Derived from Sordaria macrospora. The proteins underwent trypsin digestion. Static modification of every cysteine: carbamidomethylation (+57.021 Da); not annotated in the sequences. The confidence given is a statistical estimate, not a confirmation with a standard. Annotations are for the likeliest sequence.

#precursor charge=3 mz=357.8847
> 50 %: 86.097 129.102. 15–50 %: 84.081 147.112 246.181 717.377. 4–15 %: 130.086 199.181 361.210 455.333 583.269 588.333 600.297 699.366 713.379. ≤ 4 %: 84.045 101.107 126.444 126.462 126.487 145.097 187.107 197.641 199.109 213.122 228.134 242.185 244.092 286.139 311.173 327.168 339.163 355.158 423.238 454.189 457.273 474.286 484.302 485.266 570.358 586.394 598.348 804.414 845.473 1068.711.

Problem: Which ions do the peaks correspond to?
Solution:
- immonium E-H2O, 84.045
- immonium K-NH3, 84.081
- immonium L/I, 86.097
- immonium K, 101.107
- y_1-H2O, 129.102
- y_1-NH3, 130.086
- y_1, 147.112
- a_2, 199.181
- int. NI, 228.134
- int. IK, 242.185
- int. EN, 244.092
- y_2, 246.181
- y_3, 361.210
- y_7++, 423.238
- y_4-NH3, 457.273
- y_4, 474.286
- a_5, 570.358
- y_5, 588.333
- b_5, 598.348
- y_6-H2O, 699.366
- y_6, 717.377
- y_7, 845.473

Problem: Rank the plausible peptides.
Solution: {"LIKENIDVK": 0.99}

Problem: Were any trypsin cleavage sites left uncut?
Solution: Total missed: 1 (after K3).